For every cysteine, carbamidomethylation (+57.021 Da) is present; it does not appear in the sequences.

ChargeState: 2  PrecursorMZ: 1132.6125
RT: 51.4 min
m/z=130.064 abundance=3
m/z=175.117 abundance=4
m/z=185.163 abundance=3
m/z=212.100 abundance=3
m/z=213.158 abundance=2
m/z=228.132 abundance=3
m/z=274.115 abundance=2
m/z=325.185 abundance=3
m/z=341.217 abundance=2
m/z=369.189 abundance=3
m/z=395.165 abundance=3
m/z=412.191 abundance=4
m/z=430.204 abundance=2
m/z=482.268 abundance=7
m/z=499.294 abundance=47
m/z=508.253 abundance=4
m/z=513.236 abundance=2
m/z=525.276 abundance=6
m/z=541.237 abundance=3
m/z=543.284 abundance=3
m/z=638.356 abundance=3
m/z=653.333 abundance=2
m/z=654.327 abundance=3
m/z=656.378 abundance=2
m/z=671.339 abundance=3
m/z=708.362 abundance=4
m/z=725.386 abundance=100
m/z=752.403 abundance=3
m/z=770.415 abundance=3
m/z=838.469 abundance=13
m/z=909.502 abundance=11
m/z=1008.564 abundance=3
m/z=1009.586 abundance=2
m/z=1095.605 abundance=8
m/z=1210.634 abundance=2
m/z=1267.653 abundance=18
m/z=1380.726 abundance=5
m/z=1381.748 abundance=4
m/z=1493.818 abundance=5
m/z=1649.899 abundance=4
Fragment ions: y1 = 175.117, a2 = 185.163, int PN = 212.100, b2 = 213.158, int VQ = 228.132, int SW = 274.115, int PNL = 325.185, b3 = 341.217, int SWGV = 430.204, y4-NH3 = 482.268, y4 = 499.294, b6-H2O = 653.333, b6-NH3 = 654.327, b6 = 671.339, y6-NH3 = 708.362, y6 = 725.386, b7-H2O = 752.403, b7 = 770.415, y7 = 838.469, y8 = 909.502, y9 = 1008.564, y10 = 1095.605, y11 = 1210.634, y12 = 1267.653, y13 = 1380.726, y14 = 1493.818, y16 = 1649.899
Top candidate: IVQSWGVLIGDSVAIPEPNLR isolated at M+1 (probable)
Modifications: none; Calculated mass: 2262.2372 Da; Source protein: Tetratricopeptide repeat protein 5 (TTC5, Q8N0Z6); Protein positions: 372-392; Order not shown by the fragments: I1-V2, S4-W5, P16-E17, P18-L20

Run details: Sample from Homo sapiens. Peptide fragmentation: HCD.